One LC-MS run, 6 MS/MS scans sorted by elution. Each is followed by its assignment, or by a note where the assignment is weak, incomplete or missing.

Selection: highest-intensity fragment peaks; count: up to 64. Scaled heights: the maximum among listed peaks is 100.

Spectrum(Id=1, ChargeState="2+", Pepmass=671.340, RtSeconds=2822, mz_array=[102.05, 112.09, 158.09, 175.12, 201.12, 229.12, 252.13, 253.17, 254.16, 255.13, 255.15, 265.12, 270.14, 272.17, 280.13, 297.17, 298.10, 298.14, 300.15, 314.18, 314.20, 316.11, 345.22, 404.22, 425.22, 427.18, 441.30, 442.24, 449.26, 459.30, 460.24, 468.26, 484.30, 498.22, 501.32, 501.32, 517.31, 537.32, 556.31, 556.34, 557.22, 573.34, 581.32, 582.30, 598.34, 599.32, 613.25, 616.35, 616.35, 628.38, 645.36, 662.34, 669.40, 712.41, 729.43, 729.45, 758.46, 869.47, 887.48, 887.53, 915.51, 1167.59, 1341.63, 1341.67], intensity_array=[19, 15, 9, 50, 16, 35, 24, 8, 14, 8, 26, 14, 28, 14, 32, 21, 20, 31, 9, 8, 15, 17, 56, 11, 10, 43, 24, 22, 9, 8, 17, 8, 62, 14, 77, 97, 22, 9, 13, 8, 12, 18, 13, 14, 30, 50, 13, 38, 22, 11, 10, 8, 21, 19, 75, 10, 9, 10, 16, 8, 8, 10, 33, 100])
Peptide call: no confident match

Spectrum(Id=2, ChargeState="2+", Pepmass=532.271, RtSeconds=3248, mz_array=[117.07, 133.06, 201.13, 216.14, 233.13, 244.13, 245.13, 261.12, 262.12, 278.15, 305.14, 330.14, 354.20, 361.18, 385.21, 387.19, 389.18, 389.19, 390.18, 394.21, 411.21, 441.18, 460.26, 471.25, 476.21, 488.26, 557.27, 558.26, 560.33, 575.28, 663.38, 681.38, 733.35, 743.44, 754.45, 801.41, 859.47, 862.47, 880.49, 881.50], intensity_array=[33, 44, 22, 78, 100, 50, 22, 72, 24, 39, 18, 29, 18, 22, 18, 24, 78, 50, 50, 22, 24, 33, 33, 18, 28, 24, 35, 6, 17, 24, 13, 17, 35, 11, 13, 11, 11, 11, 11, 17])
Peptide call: unknown

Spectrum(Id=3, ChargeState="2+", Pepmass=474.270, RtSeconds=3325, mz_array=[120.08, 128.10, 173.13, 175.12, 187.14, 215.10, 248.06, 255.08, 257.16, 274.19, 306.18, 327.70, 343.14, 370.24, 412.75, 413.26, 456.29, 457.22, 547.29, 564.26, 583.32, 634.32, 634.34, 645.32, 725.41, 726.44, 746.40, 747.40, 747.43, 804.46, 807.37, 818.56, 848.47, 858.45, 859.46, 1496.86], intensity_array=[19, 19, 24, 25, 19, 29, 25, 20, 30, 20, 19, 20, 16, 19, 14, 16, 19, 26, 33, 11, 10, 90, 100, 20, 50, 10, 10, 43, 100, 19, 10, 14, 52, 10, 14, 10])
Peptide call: no peptide assigned

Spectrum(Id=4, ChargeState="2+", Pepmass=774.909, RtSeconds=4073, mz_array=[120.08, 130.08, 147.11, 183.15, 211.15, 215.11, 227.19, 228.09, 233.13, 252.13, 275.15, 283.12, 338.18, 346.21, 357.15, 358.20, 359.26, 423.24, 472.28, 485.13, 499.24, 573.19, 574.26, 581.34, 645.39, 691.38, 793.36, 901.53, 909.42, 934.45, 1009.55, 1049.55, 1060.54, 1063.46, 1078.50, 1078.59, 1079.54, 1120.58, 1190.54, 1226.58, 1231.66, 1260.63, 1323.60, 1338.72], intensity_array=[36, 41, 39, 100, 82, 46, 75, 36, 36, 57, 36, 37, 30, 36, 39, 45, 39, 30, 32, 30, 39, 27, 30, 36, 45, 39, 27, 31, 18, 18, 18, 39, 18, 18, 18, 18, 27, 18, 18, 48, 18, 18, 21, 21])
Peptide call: LPLFGC(cam)TDSAQVLK
Confidence in the match: 0.45
Identified fragments: 147.11: y1, 359.26: y3, 645.39: y6, 1078.50: y10, 211.15: b2, 1190.54: b11, 183.15: a2, 120.08: Imm-F

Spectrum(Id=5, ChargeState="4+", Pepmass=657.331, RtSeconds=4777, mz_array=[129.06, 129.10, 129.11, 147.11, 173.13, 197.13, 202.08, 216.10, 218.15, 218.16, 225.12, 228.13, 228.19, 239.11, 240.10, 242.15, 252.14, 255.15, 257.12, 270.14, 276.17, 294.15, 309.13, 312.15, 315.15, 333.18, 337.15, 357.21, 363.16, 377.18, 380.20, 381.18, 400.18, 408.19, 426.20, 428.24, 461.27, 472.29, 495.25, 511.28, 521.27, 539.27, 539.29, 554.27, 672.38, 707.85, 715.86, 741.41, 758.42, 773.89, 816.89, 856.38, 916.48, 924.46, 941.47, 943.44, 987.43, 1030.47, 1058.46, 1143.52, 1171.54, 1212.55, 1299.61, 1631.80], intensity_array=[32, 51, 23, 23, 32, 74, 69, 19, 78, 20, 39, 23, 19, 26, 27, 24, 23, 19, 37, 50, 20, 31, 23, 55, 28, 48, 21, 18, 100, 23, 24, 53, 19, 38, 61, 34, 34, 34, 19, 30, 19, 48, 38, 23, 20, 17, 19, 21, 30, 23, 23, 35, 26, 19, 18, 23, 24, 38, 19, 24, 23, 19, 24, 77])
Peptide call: (pyro)-QISNLQQSISDAEQRGENALKDAK
Confidence in the match: 0.90
Mods: cyclisation to pyroglutamate on the N-terminus
Protein: Keratin, type II cytoskeletal 1 (KRT1, P04264)
Location: 418-441
Identified fragments: 147.11: y1, 218.15: y2, 333.18: y3, 461.27: y4, 1631.80: y15, 916.48: y17++, 225.12: b2, 312.15: b3, 426.20: b4, 539.29: b5, 129.10: y1-H2O, 294.15: b3-H2O, 408.19: b4-H2O, 521.27: b5-H2O, 197.13: a2, 357.21: int LKD

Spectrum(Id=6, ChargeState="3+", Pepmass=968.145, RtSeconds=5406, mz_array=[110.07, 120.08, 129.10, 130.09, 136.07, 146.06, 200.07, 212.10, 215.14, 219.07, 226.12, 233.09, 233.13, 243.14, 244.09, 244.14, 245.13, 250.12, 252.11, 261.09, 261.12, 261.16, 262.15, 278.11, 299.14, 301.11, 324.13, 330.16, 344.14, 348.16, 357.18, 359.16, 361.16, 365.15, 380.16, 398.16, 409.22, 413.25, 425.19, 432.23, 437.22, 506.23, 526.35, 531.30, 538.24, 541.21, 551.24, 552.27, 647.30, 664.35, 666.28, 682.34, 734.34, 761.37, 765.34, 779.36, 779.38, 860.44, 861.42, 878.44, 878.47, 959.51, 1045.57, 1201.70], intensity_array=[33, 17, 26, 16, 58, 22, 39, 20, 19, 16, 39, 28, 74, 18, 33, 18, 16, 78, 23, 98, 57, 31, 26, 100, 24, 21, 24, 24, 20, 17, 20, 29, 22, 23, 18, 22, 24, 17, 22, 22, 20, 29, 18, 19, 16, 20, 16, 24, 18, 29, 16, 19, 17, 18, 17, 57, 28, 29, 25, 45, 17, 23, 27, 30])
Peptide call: none found

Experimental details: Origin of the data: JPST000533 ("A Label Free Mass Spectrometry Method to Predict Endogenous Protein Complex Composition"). Species sampled: Arabidopsis thaliana. Protein correlation profiling of native soluble leaf extracts from Arabidopsis to predict the composition of endogenous protein complexes. RuBisCO-depleted cytosol-enriched extracts from two biological replicates were separated by size exclusion and ion exchange chromatography, and each fraction was analysed by label-free LC-MS/MS; elution profiles were clustered to predict complexes. The proteins underwent trypsin digestion.